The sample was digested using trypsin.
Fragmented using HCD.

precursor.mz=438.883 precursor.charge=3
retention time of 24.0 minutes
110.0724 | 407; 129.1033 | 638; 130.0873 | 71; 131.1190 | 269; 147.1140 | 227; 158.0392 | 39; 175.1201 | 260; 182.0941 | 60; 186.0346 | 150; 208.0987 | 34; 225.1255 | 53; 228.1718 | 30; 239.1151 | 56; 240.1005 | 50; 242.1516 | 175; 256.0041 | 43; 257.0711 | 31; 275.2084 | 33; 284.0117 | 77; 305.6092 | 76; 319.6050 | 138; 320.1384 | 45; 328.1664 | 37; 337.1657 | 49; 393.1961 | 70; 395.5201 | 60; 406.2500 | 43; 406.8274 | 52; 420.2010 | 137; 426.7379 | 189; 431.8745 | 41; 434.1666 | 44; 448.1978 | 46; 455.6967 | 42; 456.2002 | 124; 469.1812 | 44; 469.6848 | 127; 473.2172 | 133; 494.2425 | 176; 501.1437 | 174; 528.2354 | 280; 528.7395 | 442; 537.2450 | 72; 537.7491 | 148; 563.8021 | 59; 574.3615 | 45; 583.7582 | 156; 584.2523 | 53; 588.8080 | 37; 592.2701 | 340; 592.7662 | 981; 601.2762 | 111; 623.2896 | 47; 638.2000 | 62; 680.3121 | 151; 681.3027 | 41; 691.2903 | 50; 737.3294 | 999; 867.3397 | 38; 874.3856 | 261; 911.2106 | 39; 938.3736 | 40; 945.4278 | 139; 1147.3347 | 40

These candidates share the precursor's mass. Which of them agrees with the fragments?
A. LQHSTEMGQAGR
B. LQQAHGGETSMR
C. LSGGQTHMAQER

Chosen: B (LQQAHGGETSMR).

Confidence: secure, 99%
Fragment annotation: imm. H (110.0724), y1 (175.1201), b2-NH3 (225.1255), b2 (242.1516), internal QQA (328.1664), internal QAH (337.1657), y3 (393.1961), y9++ (473.2172), y4 (494.2425), y10++ (537.2450), y11-H2O++ (592.2701), y11-NH3++ (592.7662), y11++ (601.2762), y5 (623.2896), y6 (680.3121), y7 (737.3294), y8 (874.3856), y9 (945.4278)